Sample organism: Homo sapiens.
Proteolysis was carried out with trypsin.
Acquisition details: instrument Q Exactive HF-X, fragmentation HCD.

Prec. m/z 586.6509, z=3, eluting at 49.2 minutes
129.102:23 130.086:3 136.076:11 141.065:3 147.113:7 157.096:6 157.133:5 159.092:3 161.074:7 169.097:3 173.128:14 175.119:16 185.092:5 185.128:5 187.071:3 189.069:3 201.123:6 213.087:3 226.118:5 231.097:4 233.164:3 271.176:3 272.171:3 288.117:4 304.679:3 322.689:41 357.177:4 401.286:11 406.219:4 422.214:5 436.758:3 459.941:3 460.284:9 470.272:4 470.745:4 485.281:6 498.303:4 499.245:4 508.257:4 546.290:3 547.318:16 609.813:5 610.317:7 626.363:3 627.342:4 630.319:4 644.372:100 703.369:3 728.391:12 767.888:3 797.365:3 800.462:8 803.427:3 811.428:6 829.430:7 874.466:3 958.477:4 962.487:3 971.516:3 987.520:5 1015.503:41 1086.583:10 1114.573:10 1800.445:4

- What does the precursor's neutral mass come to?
  1756.931 Da, obtained as 3 × (m/z − 1.00728).

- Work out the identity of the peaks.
  - y1, 175.119
- y4, 460.284
- y5, 547.318
- y6, 644.372
- y6^2, 322.689
- y8, 800.462
- b4, 498.303
- b6, 728.391
- b7, 829.430
- b8, 958.477
- b9, 1015.503
- b9^2, 508.257
- b10, 1114.573
- y2-17, 271.176
- y6-18, 626.363
- y6-17, 627.342
- b7-18, 811.428
- b7-18^2, 406.219
- b8-18^2, 470.745
- b9-18^2, 499.245
- a10, 1086.583
- internal GV-28, 129.102
- internal GV, 157.096
- internal AI-28, 157.133
- internal PS, 185.092
- internal AI, 185.128
- internal EG, 187.071
- internal TE-18, 213.087
- internal TE, 231.097
- internal TEG, 288.117
- internal PSTA, 357.177

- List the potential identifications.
  1) IRLDTETEGVPSTAIR (confidence 99%)

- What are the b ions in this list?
  b4, b6, b7, b8, b9 and b10.

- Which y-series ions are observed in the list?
  y1, y4, y5, y6 and y8.